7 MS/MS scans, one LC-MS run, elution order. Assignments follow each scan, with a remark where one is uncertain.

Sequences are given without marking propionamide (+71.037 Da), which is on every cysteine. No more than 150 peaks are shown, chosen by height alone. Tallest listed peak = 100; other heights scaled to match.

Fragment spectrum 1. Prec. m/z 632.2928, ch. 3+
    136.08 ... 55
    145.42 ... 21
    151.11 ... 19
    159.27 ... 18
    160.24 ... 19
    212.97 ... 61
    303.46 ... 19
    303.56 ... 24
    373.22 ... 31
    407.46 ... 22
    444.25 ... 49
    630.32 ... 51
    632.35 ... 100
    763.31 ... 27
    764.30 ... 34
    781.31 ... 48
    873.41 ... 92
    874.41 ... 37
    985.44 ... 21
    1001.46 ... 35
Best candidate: EAYM(+15.99)GNVLQGGEGQ(+0.98)APTR
Estimated confidence: highly likely
Labelled peaks:
136.08 → immonium Y
373.22 → y3
444.25 → y4
630.32 → y6
763.31 → b7-H2O
764.30 → b7-NH3
781.31 → b7
873.41 → y9
874.41 → y17-H2O^2
1001.46 → y10

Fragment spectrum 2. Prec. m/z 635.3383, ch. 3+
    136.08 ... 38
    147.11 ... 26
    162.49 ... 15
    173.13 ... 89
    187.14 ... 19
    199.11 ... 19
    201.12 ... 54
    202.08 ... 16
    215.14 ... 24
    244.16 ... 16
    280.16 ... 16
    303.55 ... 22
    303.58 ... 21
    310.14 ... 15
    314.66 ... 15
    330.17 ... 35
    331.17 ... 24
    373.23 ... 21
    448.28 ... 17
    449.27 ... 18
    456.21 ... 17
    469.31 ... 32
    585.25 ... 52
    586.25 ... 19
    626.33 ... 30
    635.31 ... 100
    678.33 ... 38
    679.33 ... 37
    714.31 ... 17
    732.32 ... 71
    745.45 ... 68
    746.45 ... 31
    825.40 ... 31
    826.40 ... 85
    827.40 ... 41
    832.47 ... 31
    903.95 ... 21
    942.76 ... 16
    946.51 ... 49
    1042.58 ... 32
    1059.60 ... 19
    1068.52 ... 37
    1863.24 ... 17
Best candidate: PETQEFILNSPTVTSIK
Estimated confidence: almost certain
Labelled peaks:
147.11 → y1
199.11 → a2
310.14 → b3-H2O
373.23 → y7^2
448.28 → y4
456.21 → b4
585.25 → b5
586.25 → b5 isotope
714.31 → b6-H2O
732.32 → b6
745.45 → y7
746.45 → y7 isotope
832.47 → y8
946.51 → y9
1042.58 → y10-NH3
1059.60 → y10

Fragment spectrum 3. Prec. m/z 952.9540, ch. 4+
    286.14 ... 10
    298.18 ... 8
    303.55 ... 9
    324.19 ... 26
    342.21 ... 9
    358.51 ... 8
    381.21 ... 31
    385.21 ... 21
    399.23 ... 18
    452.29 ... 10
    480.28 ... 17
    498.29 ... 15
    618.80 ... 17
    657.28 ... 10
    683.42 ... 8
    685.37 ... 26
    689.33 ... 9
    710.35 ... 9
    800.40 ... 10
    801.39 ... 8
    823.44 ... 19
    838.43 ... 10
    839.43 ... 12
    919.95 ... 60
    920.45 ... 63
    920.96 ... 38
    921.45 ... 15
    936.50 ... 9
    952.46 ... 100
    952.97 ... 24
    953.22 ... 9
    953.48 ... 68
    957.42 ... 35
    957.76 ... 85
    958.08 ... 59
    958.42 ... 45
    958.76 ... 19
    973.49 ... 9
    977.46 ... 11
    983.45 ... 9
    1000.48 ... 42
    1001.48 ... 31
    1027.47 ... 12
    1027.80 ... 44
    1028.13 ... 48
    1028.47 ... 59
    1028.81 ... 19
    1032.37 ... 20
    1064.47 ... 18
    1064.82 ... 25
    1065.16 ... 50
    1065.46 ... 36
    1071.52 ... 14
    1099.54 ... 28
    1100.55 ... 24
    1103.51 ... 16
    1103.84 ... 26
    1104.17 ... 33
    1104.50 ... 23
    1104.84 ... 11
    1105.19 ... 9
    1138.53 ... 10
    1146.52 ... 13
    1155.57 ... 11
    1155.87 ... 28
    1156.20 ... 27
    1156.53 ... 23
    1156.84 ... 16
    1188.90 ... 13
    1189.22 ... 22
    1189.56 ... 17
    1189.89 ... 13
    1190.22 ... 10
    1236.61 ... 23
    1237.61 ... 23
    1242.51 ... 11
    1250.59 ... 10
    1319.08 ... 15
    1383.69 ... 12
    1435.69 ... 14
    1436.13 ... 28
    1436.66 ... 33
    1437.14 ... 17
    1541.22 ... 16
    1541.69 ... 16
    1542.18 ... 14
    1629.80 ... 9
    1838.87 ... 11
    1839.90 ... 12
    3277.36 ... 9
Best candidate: EIVGVVEPLPHDETYCDPACLFHVAEDYSFIR isolated at M+3
Estimated confidence: highly likely
Labelled peaks:
324.19 → b3-H2O
342.21 → b3
381.21 → b4-H2O
385.21 → GVVE internal
399.23 → b4
480.28 → b5-H2O
498.29 → b5
618.80 → y10^2
685.37 → y5
689.33 → PLPHDE internal
800.40 → y6
919.95 → y15^2
920.45 → y15^2 isotope
920.96 → y15^2 2nd isotope
921.45 → y15^2 3rd isotope
957.42 → y23^3
957.76 → y23^3 isotope
958.08 → y23^3 2nd isotope
958.42 → y23^3 3rd isotope
977.46 → y16^2
983.45 → y8-NH3
1000.48 → y8
1001.48 → y8 isotope
1027.47 → y25^3
1027.80 → y25^3 isotope
1028.13 → y25^3 2nd isotope
1028.47 → y25^3 3rd isotope
1064.47 → y17^2
1099.54 → y9
1100.55 → y9 isotope
1103.51 → y27^3
1103.84 → y27^3 isotope
1104.17 → y27^3 2nd isotope
1104.50 → y27^3 3rd isotope
1146.52 → b20-H2O^2
1236.61 → y10
1237.61 → y10 isotope
1383.69 → y11
1838.87 → y15

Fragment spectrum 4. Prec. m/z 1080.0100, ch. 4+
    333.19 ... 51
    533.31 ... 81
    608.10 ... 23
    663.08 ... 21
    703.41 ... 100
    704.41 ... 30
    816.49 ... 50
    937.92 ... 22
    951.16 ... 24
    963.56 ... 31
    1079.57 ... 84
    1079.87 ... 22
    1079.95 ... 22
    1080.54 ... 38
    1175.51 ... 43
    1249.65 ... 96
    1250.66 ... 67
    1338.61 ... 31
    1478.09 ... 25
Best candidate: TM(+15.99)VGYGPEDDHFVTELTYNYGIGSYQLGNDFLGITVASR isolated at M+1
Estimated confidence: about even
Labelled peaks:
333.19 → y3
533.31 → y5
703.41 → y7
704.41 → y7 isotope
816.49 → y8
963.56 → y9
1249.65 → y12
1250.66 → y12 isotope

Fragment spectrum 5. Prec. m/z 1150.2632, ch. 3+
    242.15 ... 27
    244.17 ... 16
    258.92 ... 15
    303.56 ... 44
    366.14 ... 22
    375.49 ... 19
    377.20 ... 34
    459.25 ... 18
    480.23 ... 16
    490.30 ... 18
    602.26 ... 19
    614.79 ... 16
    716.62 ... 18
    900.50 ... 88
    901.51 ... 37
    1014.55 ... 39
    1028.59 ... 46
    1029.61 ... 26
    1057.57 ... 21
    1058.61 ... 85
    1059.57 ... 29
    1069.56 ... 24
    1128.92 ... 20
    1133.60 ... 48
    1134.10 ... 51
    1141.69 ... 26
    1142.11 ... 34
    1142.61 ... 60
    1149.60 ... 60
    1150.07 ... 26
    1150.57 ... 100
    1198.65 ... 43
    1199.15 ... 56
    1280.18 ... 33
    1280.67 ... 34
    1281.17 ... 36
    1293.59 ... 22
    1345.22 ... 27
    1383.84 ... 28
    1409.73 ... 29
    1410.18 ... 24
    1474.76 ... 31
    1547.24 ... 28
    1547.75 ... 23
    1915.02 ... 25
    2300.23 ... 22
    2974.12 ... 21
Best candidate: ILQM(+15.99)EEEYIQQLCEDIIQLKPDVVITEK isolated at M+1
Estimated confidence: highly likely
Labelled peaks:
377.20 → y3
900.50 → y8
901.51 → y8 isotope
1028.59 → y9
1069.56 → y18-NH3^2
1133.60 → y19-NH3^2
1134.10 → y19-NH3^2 isotope
1141.69 → y10
1142.11 → y19^2
1142.61 → y19^2 isotope
1198.65 → y20^2
1199.15 → y20^2 isotope
1280.18 → y21^2
1293.59 → b10

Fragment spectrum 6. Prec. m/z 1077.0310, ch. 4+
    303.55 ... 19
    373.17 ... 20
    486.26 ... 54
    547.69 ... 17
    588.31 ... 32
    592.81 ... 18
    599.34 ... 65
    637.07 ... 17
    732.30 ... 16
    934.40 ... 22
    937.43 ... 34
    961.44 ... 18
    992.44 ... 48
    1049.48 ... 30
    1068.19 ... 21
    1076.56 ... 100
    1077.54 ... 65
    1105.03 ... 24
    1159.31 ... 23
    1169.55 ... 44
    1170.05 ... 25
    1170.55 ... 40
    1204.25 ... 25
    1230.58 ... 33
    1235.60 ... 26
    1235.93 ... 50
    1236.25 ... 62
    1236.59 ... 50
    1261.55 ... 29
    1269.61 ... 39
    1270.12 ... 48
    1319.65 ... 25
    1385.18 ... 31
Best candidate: LLSGDIPGPLQGSGQDMVSILQLVQNLMHGDEDEQPQSTR isolated at M+2
Estimated confidence: about even
Labelled peaks:
373.17 → LSGD internal
486.26 → b5
588.31 → y5
599.34 → b6
934.40 → y16-NH3^2
992.44 → y17^2
1169.55 → y20^2
1170.05 → y20^2 isotope
1170.55 → y20^2 2nd isotope
1235.60 → y34^3
1269.61 → y22^2
1270.12 → y22^2 isotope

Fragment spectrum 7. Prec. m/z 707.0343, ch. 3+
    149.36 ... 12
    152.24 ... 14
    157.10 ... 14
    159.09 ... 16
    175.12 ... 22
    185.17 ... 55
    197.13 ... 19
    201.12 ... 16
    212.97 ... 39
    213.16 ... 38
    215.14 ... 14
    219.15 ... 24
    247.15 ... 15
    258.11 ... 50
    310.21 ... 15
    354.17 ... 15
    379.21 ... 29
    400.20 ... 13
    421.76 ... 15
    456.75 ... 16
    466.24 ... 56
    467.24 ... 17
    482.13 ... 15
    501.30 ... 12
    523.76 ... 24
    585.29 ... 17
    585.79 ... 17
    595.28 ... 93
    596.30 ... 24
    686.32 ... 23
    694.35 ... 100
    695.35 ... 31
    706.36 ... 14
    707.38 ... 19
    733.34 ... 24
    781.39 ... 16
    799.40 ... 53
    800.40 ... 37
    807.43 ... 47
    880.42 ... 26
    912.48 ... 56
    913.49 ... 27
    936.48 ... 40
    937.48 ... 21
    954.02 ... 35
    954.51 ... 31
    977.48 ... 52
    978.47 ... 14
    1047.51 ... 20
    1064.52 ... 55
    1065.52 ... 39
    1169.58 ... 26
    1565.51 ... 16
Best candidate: AAPPTFGADLIQELVESFGR isolated at M+1
Estimated confidence: highly likely
Labelled peaks:
175.12 → y1
379.21 → y3
466.24 → y4
467.24 → y4 isotope
523.76 → y9-H2O^2
585.29 → b6
595.28 → y5
694.35 → y6
695.35 → y6 isotope
807.43 → y7
936.48 → y8
937.48 → y8 isotope
1047.51 → y9-NH3
1064.52 → y9
1065.52 → y9 isotope

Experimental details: The sample was obtained from Bos taurus. Conditions of this sample: strain: German Holstein; material: kidney cortex and medulla; medium: total mixed ration, 15% crude protein. Cleavage enzyme: trypsin. Instrument of acquisition: Q Exactive HF.